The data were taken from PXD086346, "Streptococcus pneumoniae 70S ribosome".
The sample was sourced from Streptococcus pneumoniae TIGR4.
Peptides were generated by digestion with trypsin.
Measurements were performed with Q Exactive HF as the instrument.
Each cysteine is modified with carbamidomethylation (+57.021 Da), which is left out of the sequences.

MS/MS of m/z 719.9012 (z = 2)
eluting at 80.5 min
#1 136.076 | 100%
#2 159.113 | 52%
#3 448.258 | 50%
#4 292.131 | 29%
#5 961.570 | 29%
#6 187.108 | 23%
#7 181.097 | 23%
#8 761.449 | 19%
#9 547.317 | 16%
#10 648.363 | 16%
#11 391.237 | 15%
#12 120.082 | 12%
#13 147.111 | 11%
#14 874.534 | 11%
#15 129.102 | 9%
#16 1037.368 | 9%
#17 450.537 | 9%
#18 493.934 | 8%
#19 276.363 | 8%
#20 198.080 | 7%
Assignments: [(147.111, "y1 +K"), (391.237, "y3 +PF"), (448.258, "y4 +G"), (547.317, "y5 +V"), (648.363, "y6 +T"), (761.449, "y7 +L"), (874.534, "y8 +I"), (961.570, "y9 +S"), (187.108, "b2 +SV"), (129.102, "y1-H2O"), (159.113, "a2"), (120.082, "F immonium"), (136.076, "Y immonium")]
First choice: SVYQSILTVGPFK, probability 0.99
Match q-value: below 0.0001
Protein match: P-type Ca(2+) transporter (SP_1551, A0A0H2UQU8)
Position in protein: 833-845
Taxon: Streptococcus pneumoniae
Residues the ladder does not order: S1-V2, Y3-Q4, P11-F12